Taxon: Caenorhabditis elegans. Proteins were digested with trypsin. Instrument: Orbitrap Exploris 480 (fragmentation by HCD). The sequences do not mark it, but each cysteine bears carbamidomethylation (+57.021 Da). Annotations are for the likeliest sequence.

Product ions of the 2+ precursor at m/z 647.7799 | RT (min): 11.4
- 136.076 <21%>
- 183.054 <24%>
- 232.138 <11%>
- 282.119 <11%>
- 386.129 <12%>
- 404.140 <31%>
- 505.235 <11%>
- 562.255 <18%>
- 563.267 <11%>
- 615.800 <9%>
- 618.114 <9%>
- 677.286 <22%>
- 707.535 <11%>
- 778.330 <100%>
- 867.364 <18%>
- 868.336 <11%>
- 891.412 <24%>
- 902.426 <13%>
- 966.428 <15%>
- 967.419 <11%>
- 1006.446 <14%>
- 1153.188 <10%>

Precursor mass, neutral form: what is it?
The m/z less the proton mass (1.00728), all multiplied by 2, is 1293.545 Da.

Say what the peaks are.
mz,ion
232.138,y2 +GR
562.255,y5 +SQD
677.286,y6 +D
778.330,y7 +T
891.412,y8 +I
1006.446,y9 +D
404.140,b5
386.129,b5-H2O

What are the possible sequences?
SGGSDITDSQDGR
Confidence: 99%